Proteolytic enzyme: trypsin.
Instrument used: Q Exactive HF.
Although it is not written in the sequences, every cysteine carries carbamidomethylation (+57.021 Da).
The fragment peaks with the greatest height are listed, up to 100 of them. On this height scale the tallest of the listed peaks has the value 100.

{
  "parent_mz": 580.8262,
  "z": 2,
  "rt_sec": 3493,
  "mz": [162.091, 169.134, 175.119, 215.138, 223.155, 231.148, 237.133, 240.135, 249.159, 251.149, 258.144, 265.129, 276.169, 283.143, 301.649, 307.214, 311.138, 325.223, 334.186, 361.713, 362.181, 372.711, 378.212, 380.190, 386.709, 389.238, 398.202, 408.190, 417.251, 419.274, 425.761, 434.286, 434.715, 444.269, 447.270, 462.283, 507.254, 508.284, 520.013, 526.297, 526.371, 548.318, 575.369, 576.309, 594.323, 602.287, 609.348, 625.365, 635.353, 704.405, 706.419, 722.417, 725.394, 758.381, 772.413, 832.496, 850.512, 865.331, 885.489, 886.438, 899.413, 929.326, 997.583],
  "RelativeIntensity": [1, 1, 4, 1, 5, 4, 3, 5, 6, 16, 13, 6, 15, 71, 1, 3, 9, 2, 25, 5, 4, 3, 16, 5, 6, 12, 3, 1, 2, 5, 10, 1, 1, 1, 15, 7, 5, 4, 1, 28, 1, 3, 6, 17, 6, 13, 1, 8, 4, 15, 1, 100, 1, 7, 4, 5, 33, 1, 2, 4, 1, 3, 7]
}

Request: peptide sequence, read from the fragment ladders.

Precursor at m/z 580.8262 and 2+, hence neutral mass 1159.638 Da.

y series, read from the C-terminus, starting from water plus a proton (19.018):
y(n) 389.238: +370.220 = a stretch that the mass alone does not identify
y(n) 526.297: +137.059 = H
y(n) 625.365: +99.068 = V
y(n) 722.417: +97.052 = P
y(n) 850.512: +128.095 = K
y(n) 997.583: +147.071 = F
Beyond the last y ion, up to the whole peptide (MH+): 163.06 = Y

Take a proton (1.007) as the start and read the b series from the N-terminus:
b2 311.138: +310.131 = a gap, perhaps F + Y
b(n) 635.353: +324.215 = a stretch that the mass alone does not identify
b(n) 772.413: +137.060 = H
b(n) 885.489: +113.076 = L/I
Between the last b ion and the whole peptide (MH+ - H2O): 257.15 = a gap, perhaps E + K, or R + T

These steps get as far as YFKPVHL<257.15>, leaving the gaps open. Leu and Ile weigh the same, so both are written L.

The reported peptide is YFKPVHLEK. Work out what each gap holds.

The gap of 257.15 is EK, calculated 257.138.
The whole peptide comes to 1159.639 Da, against 1159.638 measured.

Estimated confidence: 0.99
Identified fragments: [(389.238, "y3"), (526.297, "y4"), (625.365, "y5"), (722.417, "y6"), (361.713, "y6(2+)"), (850.512, "y7"), (425.761, "y7(2+)"), (997.583, "y8"), (311.138, "b2"), (635.353, "b5"), (772.413, "b6"), (386.709, "b6(2+)"), (885.489, "b7"), (258.144, "y2-18"), (508.284, "y4-18"), (704.405, "y6-18"), (832.496, "y7-18"), (417.251, "y7-17(2+)"), (283.143, "a2"), (223.155, "int(HL-28)"), (237.133, "int(VH)"), (251.149, "int(HL)"), (276.169, "int(FK)"), (325.223, "int(KPV)"), (334.186, "int(PVH)"), (362.181, "int(HLE-18)"), (380.190, "int(HLE)"), (447.270, "int(PVHL)"), (462.283, "int(KPVH)"), (576.309, "int(PVHLE)")]